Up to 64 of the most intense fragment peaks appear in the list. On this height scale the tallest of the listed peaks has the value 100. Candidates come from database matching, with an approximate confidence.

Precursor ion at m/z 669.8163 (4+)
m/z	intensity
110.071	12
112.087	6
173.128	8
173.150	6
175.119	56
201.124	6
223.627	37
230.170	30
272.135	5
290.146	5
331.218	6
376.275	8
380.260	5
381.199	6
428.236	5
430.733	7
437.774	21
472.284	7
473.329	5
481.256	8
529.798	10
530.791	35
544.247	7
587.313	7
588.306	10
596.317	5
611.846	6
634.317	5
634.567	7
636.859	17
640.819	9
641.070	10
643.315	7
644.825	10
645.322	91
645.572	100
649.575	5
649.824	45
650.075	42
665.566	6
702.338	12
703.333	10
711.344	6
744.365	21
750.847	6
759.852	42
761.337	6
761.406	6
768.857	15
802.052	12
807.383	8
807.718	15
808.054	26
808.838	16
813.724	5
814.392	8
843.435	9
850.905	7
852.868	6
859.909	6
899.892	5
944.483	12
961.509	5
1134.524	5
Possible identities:
* [TMT6plex]-TAK[TMT6plex]DS[Phospho]DDDDDVTVTVDRDR (0.99)
Calculated monoisotopic mass: 2675.2329 Da | Error: +1.2 ppm | Intensity explained: 68% | Taxon: Rattus norvegicus | Stretches of unproven order: A2-K3, S5-D7, T14-D16
Peak labels:
mz,ion
112.087,R-NH3 immonium
173.128,internal-VT-CO
175.119,y1
201.124,internal-VT
223.627,y3++
230.170,tag ion
272.135,y2-H2O
290.146,y2
331.218,b1
380.260,b3++
381.199,y6++
428.236,y3-H2O
430.733,y7++
437.774,b4++
472.284,b5-H3PO4++
481.256,y8++
529.798,b6-H3PO4++
530.791,y9++
544.247,y4-NH3
587.313,b7-H3PO4++
588.306,y10++
643.315,y5-NH3
644.825,b8-H3PO4++
645.322,prec-H3PO4++++
645.572,prec-H3PO4++++ 13C
665.566,prec-NH3++++
702.338,b9-H3PO4++
703.333,y12++
744.365,y6-NH3
759.852,b10-H3PO4++
808.838,b10++
843.435,y7-NH3
852.868,y15-H3PO4++
859.909,b12-H3PO4++
899.892,b12-H2O++
944.483,y8-NH3
961.509,y8

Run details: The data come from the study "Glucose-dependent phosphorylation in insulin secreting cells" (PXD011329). Biological source: Rattus norvegicus. Sample conditions: strain: INS-1E; material: cell lysate; medium: Krebs-Ringer bicarbonate HEPES buffer; extract: TiO2 phosphopeptide-enriched; multiplexed conditions: high glucose 16.7 mM and low glucose 2.5 mM at 5, 30 and 60 min. The enzyme used for digestion was trypsin. The instrument was LTQ Orbitrap Elite.